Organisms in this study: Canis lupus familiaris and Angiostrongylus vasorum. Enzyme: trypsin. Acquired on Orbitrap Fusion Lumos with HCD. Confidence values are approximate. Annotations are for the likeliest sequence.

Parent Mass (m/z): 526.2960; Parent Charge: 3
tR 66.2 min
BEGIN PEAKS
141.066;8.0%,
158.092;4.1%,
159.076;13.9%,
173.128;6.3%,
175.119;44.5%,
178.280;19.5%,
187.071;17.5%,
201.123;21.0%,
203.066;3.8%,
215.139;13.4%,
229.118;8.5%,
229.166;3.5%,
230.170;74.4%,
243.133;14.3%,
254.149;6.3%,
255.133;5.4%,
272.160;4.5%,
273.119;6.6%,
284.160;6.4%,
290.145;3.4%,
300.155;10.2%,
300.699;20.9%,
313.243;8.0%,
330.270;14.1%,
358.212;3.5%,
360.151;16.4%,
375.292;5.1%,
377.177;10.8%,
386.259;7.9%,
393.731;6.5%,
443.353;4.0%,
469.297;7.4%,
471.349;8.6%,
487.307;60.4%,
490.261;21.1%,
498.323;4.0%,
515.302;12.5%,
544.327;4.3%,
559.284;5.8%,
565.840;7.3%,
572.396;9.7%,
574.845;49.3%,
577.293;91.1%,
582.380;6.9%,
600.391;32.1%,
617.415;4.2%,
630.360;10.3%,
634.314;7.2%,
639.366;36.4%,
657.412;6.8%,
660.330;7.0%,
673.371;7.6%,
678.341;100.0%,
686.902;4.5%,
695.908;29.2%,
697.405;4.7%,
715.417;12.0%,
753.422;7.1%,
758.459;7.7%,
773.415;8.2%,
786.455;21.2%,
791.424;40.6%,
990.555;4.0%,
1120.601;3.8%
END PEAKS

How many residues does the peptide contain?
The peptide has 12 residues.

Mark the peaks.
175.119 -> y1+ +R, 290.145 -> y2+ +D, 377.177 -> y3+ +S, 490.261 -> y4+ +L, 577.293 -> y5+ +S, 678.341 -> y6+ +T, 791.424 -> y7+ +L, 574.845 -> y8++ +K[TMT6plex], 639.366 -> y9++ +E, 695.908 -> y10++ +L, 753.422 -> y11++ +D, 187.071 -> b2+ +AD, 300.155 -> b3+ +L, 786.455 -> b5+ +EK[TMT6plex], 393.731 -> b5++, 158.092 -> y1-NH3+, 273.119 -> y2-NH3+, 360.151 -> y3-NH3+, 559.284 -> y5-H2O+, 660.330 -> y6-H2O+, 773.415 -> y7-H2O+, 565.840 -> y8-H2O++, 630.360 -> y9-H2O++, 686.902 -> y10-H2O++, 159.076 -> a2+, 272.160 -> a3+, 758.459 -> a5+, 173.128 -> int SL-CO, 201.123 -> int SL, 203.066 -> int SD, 215.139 -> int LT, 229.118 -> int DL, 243.133 -> int LE, 443.353 -> int K[TMT6plex]L-CO, 469.297 -> int EK[TMT6plex]-H2O, 471.349 -> int K[TMT6plex]L, 487.307 -> int EK[TMT6plex], 572.396 -> int K[TMT6plex]LT, 582.380 -> int LEK[TMT6plex]-H2O, 600.391 -> int LEK[TMT6plex], 715.417 -> int DLEK[TMT6plex], 230.170 -> whole tag

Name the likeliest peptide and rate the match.
1. ADLEK[TMT6plex]LTSLSDR [near certain]